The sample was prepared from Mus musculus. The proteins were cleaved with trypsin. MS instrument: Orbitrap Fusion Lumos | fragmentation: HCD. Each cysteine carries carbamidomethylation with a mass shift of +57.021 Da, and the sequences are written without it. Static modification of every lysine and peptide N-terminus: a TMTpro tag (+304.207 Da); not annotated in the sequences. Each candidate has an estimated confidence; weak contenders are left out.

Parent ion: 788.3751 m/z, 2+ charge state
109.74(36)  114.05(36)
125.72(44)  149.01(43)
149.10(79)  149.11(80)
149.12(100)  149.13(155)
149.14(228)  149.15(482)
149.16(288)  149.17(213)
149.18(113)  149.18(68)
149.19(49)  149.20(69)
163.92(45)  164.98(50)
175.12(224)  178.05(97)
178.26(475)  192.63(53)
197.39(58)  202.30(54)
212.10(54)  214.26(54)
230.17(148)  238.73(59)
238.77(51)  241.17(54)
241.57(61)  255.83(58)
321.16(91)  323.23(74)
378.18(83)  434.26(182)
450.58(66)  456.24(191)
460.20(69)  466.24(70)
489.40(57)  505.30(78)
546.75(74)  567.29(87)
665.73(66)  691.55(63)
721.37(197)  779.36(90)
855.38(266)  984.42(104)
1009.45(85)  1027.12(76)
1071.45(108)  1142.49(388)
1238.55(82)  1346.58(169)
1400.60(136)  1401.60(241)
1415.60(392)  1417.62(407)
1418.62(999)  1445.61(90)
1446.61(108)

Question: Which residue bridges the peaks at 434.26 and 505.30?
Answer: A difference of 71.04 is observed; it matches alanine (A), residue mass 71.04.

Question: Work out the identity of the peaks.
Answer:
- y1 +R, 175.12
- y4 +AGY, 466.24
- y5 +T, 567.29
- y7 +CQ, 855.38
- y8 +E, 984.42
- y9 +S, 1071.45
- y10 +A, 1142.49
- b1 +E, 434.26
- b2 +A, 505.30
- b4 +SE, 721.37
- b6 +CQ, 1009.45
- b9 +TAG, 1238.55
- y2-NH3, 321.16
- y3-NH3, 378.18
- parent-H2O++, 779.36

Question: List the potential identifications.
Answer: EASECQTAGYR
P(correct): 99%